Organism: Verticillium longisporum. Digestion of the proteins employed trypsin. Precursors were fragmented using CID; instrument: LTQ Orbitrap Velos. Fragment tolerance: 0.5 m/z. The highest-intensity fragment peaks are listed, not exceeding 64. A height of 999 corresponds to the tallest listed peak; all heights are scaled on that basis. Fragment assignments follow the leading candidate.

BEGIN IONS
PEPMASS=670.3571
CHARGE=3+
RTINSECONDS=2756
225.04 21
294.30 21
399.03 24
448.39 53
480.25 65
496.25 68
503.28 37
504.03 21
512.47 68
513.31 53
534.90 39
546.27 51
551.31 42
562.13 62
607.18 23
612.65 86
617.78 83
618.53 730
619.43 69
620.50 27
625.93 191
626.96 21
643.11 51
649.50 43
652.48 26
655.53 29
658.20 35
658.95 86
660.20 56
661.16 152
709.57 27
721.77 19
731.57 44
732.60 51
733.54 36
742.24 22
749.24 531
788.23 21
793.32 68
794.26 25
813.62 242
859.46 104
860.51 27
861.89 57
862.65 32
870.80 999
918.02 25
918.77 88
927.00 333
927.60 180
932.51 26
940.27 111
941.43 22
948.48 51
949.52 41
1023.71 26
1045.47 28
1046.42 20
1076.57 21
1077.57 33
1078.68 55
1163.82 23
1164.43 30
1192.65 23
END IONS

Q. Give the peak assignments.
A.
mz,ion
709.57,y6
1023.71,y9 +QAD
512.47,y9++
625.93,y11++ +QV
749.24,y13++ +FV
813.62,y14++ +E
870.80,y15++ +N
927.00,y16++ +I
618.53,y16+++
660.20,b6
496.25,b5-NH3
859.46,a8

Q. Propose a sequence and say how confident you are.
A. {"GVINEFVQVQADHNLVAR": "99%"}

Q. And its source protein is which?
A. beta-glucosidase (BN1708_005852, A0A0G4MEI7), residues 389 to 406; number of other genes with the same peptide: 6.

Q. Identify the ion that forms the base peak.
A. For m/z 870.80, the assignment is y15++: the last 15 residues (NEFVQVQADHNLVAR), charge 2+.

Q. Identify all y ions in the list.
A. y6, y9, y11, y13, y14, y15 and y16.